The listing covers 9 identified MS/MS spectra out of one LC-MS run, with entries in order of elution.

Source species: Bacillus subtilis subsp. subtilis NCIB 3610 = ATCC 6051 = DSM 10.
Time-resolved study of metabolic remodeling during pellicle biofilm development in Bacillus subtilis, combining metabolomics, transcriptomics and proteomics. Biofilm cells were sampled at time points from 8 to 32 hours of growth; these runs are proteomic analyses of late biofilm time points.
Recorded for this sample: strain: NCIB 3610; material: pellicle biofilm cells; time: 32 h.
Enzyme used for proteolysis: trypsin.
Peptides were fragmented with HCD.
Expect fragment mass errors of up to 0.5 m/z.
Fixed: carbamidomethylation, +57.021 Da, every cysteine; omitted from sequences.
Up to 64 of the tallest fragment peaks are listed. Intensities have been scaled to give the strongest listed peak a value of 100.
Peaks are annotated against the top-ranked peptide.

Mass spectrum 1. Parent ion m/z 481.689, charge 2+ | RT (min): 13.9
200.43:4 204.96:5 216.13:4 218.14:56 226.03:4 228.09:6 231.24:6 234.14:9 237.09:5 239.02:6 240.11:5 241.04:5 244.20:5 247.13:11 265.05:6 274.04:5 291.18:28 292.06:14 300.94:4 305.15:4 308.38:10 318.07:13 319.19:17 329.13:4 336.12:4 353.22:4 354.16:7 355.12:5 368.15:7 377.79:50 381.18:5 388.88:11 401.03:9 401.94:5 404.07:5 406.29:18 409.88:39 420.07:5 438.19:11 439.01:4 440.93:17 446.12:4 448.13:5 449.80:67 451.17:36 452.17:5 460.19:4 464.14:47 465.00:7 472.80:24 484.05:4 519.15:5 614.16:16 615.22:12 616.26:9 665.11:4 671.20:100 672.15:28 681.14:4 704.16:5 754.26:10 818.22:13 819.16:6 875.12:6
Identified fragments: 234.14 is y2 +SK | 291.18 is y3 +G | 451.17 is y4 +C | 226.03 is y4^2+ | 614.16 is y5 +Y | 671.20 is y6 +G | 336.12 is y6^2+ | 818.22 is y7 +M[Oxidation] | 409.88 is y7^2+ | 438.19 is y8^2+ +G | 292.06 is b3 +SGM[Oxidation] | 216.13 is y2-H2O | 274.04 is b3-H2O | 472.80 is prec-H2O^2+ | 452.17 is y4 iso1 | 819.16 is y7 iso1
Top candidate: SGM[Oxidation]GYCGSK
Confidence: 0.99
Residues the ladder does not order: S8-K9

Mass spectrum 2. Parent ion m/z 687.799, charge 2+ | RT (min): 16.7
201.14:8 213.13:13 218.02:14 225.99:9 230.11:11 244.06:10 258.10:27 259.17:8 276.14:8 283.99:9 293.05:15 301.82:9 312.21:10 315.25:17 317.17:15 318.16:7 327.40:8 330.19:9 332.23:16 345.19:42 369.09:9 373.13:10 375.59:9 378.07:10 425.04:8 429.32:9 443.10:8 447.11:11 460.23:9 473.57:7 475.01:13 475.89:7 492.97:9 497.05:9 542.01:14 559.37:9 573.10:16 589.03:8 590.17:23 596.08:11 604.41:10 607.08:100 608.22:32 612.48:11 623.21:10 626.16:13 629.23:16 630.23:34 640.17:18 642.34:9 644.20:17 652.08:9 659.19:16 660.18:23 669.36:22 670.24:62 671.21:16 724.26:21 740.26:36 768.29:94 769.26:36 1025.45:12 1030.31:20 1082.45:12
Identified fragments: 293.05 is y2 +CN | 607.08 is y5 +PCG | 1030.31 is y9 | 244.06 is b2 +RS | 345.19 is b3 +T | 640.17 is b6 +PPT | 768.29 is b7 +Q | 1025.45 is b9 +PC | 1082.45 is b10 +G | 276.14 is y2-NH3 | 589.03 is y5-H2O | 225.99 is b2-H2O | 425.04 is b4-NH3 | 623.21 is b6-NH3 | 317.17 is a3 | 608.22 is y5 iso1 | 769.26 is b7 iso1
Top candidate: RSTPPTQPCGCN
Confidence: 0.99
Residues the ladder does not order: R1-S2, P4-T6, P8-C9, C11-N12

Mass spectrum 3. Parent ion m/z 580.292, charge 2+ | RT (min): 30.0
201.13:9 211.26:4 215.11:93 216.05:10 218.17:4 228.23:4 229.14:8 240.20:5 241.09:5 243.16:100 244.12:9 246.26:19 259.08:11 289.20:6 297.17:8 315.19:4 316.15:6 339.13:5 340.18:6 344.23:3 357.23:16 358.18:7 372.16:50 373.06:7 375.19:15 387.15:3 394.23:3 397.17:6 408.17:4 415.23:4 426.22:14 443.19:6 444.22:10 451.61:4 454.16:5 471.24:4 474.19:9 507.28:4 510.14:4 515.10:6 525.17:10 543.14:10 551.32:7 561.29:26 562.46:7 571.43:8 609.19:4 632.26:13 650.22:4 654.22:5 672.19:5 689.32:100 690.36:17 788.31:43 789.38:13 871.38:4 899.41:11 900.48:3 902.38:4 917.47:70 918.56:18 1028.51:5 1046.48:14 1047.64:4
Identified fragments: 218.17 is y2 +AK | 289.20 is y3 +A | 551.32 is y5 +FD | 650.22 is y6 +V | 394.23 is y7^2+ +H | 902.38 is y8 +D | 510.14 is b5 | 609.19 is b6 +V | 871.38 is b8 +FD | 201.13 is y2-NH3 | 387.15 is y4-NH3 | 632.26 is y6-H2O | 240.20 is b3-H2O | 571.43 is prec-H2O^2+
Top candidate: GSIDHVFDAAK
Confidence: 0.90
Residues the ladder does not order: G1-I3, F7-D8, A10-K11

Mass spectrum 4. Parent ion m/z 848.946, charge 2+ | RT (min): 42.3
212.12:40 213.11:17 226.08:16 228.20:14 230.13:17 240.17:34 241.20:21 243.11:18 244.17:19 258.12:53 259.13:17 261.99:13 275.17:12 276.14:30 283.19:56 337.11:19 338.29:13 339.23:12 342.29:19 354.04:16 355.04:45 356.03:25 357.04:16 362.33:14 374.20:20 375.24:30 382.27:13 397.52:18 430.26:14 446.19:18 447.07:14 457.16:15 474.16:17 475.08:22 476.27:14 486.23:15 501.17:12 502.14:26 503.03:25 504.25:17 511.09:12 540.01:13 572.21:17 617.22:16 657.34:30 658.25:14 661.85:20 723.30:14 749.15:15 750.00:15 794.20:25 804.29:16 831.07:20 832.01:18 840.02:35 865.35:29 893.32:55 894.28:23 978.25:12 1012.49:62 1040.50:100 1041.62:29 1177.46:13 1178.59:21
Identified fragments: 276.14 is y2 +EK | 375.24 is y3 +V | 446.19 is y4 +A | 657.34 is y6 +PN | 804.29 is y7 +F | 723.30 is b6 | 893.32 is b8 +AV | 1040.50 is b9 +F | 258.12 is y2-H2O | 840.02 is prec-H2O^2+ | 658.25 is y6 iso1 | 894.28 is b8 iso1 | 1041.62 is b9 iso1
Top candidate: RGYQFAAVFPNAVEK
Confidence: 0.99
Residues the ladder does not order: R1-A6, A7-V8, P10-N11, E14-K15

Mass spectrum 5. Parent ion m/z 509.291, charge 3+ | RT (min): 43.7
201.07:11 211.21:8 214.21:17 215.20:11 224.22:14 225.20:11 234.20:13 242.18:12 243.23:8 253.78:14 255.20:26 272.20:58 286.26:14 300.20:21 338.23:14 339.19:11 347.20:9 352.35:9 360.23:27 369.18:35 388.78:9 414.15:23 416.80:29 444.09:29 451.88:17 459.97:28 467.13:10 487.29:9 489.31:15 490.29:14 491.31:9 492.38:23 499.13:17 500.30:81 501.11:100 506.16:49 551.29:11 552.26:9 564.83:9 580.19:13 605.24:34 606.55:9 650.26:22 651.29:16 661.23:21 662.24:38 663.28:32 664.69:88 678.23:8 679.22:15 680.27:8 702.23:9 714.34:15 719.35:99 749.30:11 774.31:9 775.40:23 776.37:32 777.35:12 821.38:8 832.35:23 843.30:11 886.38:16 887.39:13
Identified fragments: 234.20 is y2 +SK | 347.20 is y3 +L | 650.26 is y6 +TSD | 749.30 is y7 +V | 886.38 is y8 +H | 664.69 is y12^2+ | 286.26 is b3 +VVS | 489.31 is b9^2+
Top candidate: VVSLLQHVTSDLSK
Confidence: 0.90
Residues the ladder does not order: L4-Q6, S10-D11, S13-K14

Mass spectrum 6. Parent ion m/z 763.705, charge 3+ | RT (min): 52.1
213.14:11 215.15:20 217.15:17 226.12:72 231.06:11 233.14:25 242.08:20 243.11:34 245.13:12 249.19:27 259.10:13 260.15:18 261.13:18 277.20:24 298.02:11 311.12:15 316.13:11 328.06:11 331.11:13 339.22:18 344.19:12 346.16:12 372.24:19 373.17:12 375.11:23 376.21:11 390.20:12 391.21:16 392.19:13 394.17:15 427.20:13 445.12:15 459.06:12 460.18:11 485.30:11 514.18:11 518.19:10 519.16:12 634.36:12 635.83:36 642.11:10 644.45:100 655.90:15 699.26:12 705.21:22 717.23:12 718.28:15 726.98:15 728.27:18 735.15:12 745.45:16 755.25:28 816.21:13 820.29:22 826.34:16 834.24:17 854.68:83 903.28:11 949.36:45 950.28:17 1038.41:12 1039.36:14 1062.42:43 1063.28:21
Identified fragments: 260.15 is y2 +LK | 391.21 is y3 +M | 634.36 is y5 +NE | 705.21 is y6 +A | 820.29 is y7 +D | 949.36 is y8 +E | 1062.42 is y9 +I | 644.45 is y11^2+ +PQ | 728.27 is y13^2+ +PA | 390.20 is b3 +EFL | 519.16 is b4 +E | 834.24 is b7 +TDV | 242.08 is y2-H2O | 243.11 is y2-NH3 | 717.23 is b6-H2O | 735.15 is b6 or b13^2+ | 950.28 is y8 iso1 | 1063.28 is y9 iso1
Top candidate: EFLETDVPAPQIEDANEMLK
Confidence: 0.99
Residues the ladder does not order: E1-L3, T5-V7, P8-A9, P10-Q11, N16-E17, L19-K20

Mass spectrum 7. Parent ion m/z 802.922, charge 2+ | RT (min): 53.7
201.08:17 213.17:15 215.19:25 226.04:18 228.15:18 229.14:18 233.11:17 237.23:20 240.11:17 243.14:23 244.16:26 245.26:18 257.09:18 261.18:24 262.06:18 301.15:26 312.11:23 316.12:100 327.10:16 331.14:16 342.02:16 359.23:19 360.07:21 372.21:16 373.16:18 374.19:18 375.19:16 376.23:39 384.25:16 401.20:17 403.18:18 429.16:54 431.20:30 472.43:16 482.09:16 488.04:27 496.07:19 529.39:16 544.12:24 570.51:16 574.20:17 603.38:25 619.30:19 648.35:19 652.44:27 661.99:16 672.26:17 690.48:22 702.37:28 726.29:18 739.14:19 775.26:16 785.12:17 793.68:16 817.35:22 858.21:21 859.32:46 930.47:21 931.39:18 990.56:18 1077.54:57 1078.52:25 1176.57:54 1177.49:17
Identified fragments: 431.20 is y3 +HFK | 702.37 is y6 +TGL | 817.35 is y7 +D | 930.47 is y8 +L | 1077.54 is y9 +F | 1176.57 is y10 +V | 316.12 is b3 +DAE | 429.16 is b4 +I | 401.20 is a4 | 1078.52 is y9 iso1 | 1177.49 is y10 iso1
Top candidate: DAEIVFLDTGLHFK
Confidence: 0.99
Residues the ladder does not order: D1-E3, T9-L11, H12-K14

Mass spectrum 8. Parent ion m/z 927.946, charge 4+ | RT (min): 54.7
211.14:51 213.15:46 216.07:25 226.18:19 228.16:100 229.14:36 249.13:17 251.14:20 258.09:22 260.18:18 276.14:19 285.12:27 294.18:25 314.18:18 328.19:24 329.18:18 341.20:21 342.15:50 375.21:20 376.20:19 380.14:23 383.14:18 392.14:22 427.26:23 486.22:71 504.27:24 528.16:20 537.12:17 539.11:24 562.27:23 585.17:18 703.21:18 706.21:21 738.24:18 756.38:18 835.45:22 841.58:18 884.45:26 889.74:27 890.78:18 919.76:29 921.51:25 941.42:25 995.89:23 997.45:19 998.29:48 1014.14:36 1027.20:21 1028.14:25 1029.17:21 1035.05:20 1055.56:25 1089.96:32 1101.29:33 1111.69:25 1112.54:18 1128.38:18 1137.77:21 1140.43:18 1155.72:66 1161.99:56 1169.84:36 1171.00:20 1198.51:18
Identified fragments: 294.18 is y2 +M[Oxidation]K | 537.12 is y4 +NE | 921.51 is y16^2+ | 1101.29 is y19^2+ +FPD | 1169.84 is y20^2+ +H | 1035.05 is y26^3+ | 228.16 is b2 +LN | 276.14 is y2-H2O | 211.14 is b2-NH3 | 427.26 is b4-NH3 | 835.45 is y7 or b7
Top candidate: LNTDYIDLFYIHFPDEHTPKDEAVNALNEM[Oxidation]K
Confidence: 0.90
Residues the ladder does not order: L1-N2, T3-Y5, I6-I11, F13-D15, E16-L27, N28-E29, M30-K31

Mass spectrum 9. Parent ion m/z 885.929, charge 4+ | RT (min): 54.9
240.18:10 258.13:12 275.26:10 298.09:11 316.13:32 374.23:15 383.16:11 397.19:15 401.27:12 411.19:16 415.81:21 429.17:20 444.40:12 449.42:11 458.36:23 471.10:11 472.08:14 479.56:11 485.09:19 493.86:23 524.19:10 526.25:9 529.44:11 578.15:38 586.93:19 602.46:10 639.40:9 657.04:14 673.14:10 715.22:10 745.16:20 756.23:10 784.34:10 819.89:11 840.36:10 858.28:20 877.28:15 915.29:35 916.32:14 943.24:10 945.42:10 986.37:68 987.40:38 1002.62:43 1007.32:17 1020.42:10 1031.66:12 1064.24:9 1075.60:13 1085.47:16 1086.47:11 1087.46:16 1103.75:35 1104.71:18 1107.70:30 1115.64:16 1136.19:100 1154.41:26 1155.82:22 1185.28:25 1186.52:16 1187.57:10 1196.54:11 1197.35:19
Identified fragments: 397.19 is y3 +SYK | 526.25 is y4 +E | 673.14 is y5 +F | 1087.46 is y9 | 1185.28 is y20^2+ | 472.08 is b4 | 745.16 is b7 +GDT | 858.28 is b8 +I | 915.29 is b9 +G | 458.36 is b9^2+ | 986.37 is b10 +A | 493.86 is b10^2+ | 1085.47 is b11 +V | 586.93 is b12^2+ +S | 1154.41 is b12-H2O | 987.40 is b10 iso1 | 1086.47 is b11 iso1
Top candidate: NGYHGDTIGAVSVGSIELFHHVYGPLM[Oxidation]FESYK
Confidence: 0.90
Residues the ladder does not order: N1-H4, G5-T7, V13-Y23, G24-M27, S30-K32